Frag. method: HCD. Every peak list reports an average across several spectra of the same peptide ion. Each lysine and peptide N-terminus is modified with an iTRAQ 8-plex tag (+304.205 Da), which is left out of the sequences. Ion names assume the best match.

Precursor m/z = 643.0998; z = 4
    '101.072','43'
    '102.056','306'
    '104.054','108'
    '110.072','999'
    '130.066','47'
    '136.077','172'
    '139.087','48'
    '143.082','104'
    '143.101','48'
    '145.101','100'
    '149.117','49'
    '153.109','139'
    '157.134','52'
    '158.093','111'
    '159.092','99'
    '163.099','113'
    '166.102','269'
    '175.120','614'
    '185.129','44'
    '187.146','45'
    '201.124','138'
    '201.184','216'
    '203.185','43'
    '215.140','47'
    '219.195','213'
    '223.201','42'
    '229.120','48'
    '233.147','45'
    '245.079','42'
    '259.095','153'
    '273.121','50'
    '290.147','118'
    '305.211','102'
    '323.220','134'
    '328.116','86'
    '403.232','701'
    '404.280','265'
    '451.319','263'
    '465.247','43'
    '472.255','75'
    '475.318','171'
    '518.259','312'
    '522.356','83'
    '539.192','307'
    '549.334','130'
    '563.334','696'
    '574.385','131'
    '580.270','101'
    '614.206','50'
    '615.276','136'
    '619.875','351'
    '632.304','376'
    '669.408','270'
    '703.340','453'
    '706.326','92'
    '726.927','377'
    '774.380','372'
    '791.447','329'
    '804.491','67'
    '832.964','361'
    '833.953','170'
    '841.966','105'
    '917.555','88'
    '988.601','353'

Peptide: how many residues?
21 residues.

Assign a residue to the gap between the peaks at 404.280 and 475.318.
The observed gap, 71.038, agrees with the residue mass of alanine (A), 71.037.

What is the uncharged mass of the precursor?
Computed: 2568.370 Da. Method: (m/z − 1.00728) × 4.

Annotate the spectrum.
- 175.120: y1 +R
- 290.147: y2 +D
- 403.232: y3 +L
- 518.259: y4 +N(deam)
- 632.304: y5 +N
- 703.340: y6 +A
- 774.380: y7 +A
- 404.280: b1 +V
- 475.318: b2 +A
- 574.385: b3 +V
- 804.491: b5 +TE
- 917.555: b6 +L
- 988.601: b7 +A
- 563.334: b8^2 +H
- 619.875: b9^2 +I
- 669.408: b10^2 +V
- 726.927: b11^2 +D
- 791.447: b12^2 +E
- 841.966: b13^2 +T
- 158.093: y1-NH3
- 273.121: y2-NH3
- 615.276: y5-NH3
- 832.964: b13-H2O^2
- 143.082: internal AA
- 157.134: internal LA-CO
- 185.129: internal LA
- 187.146: internal TL-CO
- 201.124: internal VT
- 215.140: internal TL
- 229.120: internal N(deam)L
- 245.079: internal DE
- 465.247: internal HIVD
- 102.056: immonium E
- 110.072: immonium H
- 305.211: whole tag

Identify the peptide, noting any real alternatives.
VAVTELAHIVDETLAANN(deam)LDR [0.99]